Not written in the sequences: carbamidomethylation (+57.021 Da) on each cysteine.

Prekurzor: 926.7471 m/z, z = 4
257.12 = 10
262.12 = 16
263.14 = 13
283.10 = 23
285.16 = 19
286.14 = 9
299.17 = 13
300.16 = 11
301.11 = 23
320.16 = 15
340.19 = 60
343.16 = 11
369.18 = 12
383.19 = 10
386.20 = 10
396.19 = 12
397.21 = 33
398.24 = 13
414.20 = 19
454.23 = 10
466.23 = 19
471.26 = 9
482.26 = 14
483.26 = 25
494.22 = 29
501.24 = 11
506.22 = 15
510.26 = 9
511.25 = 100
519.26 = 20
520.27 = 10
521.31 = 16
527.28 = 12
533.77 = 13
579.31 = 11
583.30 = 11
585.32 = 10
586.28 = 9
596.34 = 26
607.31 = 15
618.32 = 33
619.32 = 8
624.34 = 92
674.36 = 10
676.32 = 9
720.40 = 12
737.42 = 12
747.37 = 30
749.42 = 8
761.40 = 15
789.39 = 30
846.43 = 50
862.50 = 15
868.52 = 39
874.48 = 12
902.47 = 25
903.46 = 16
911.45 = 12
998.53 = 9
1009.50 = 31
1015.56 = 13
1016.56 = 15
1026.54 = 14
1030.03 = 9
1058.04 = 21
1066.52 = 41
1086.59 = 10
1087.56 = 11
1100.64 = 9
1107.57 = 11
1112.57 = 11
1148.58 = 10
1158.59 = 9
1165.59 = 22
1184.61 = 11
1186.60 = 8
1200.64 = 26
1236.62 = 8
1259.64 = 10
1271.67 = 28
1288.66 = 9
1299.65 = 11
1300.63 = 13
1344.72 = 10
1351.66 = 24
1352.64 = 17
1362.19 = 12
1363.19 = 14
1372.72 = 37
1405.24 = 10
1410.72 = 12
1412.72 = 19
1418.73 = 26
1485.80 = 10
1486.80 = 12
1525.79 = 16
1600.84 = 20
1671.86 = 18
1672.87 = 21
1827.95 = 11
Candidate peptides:
#1 FNKEVEVYGVADLTANALIDAADRFIPIEGNLLL: 90%
Calculated monoisotopic mass: 3702.9509 Da
Precursor mass error: +2.3 ppm
Bonds covered: 14 of 33
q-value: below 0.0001
Source protein: NYN domain-containing protein (VSAL_I1288, B6EK23)
Location: 124-157
Taxon: Aliivibrio salmonicida
Order not fixed by the main ion series: F1-N2, K3-E4, L13-A17, L18-R24, P27-L34
Ions assigned: 257.12 int. ANA; 262.12 b2; 283.10 int. EGN-18; 285.16 int. GNL; 286.14 int. VAD; 299.17 int. NAL; 300.16 int. ADL; 301.11 int. EGN; 320.16 int. VYG; 340.19 int. PIE; 343.16 int. GVAD; 397.21 int. PIEG; 398.24 int. GNLL; 414.20 int. IEGN; 471.26 int. NKEV; 501.24 b4-18; 511.25 int. PIEGN; 519.26 b4; 533.77 b9(2+); 583.30 b10(2+); 618.32 b5; 624.34 int. PIEGNL; 676.32 b12(2+); 747.37 b6; 846.43 b7; 868.52 y8; 911.45 b17(2+); 1009.50 b8; 1066.52 b9; 1165.59 b10; 1236.62 b11; 1288.66 b24(2+); 1351.66 b12; 1362.19 b25(2+); 1418.73 b26(2+)

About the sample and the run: This one is from Aliivibrio salmonicida LFI1238. Experimental condition: strain: LFI1238; medium: minimal medium with 1% beta-chitin as sole carbon source; time: mid-exponential phase. Proteins were proteolysed with trypsin. These are HCD spectra acquired on Q Exactive.